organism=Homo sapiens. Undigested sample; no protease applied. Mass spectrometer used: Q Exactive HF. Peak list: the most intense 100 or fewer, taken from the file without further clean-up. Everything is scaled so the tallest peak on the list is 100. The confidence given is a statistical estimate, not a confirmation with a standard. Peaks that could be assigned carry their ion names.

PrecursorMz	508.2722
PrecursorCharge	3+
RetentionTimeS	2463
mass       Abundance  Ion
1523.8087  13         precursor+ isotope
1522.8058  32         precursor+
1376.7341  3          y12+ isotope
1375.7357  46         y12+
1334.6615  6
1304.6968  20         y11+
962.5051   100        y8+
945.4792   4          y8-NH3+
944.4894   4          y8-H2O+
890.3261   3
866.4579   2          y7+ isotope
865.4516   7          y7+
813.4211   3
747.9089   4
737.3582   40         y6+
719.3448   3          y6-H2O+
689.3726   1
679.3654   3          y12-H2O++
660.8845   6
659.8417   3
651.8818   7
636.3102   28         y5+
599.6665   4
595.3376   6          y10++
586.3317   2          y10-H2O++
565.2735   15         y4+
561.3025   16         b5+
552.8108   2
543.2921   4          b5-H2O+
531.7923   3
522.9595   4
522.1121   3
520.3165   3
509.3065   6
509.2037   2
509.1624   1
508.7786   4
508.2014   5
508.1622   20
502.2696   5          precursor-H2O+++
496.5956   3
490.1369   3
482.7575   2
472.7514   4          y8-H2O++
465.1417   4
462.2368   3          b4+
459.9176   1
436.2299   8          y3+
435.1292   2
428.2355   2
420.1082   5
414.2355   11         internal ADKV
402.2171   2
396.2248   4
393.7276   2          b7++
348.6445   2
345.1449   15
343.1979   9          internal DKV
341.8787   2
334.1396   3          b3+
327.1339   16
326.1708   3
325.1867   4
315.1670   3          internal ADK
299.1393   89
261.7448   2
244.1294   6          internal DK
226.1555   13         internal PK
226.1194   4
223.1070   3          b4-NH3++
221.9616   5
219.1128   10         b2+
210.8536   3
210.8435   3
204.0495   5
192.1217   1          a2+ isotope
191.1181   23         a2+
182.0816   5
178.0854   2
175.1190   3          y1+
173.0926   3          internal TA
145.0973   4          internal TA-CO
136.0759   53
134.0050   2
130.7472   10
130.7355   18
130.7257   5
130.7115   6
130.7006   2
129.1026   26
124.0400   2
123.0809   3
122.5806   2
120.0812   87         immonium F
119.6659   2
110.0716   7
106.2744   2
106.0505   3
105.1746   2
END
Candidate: FADKVPKTAENFR
Confidence: near certain, 99%
Alternatives: none
Modifications: none
Calculated monoisotopic mass: 1521.7940 Da
Cleavages seen: 11 of 12
Source protein: Peptidyl-prolyl cis-trans isomerase A (PPIA, P62937)
Protein positions: 25-37
Species: Homo sapiens
Observed mass: 1521.795 Da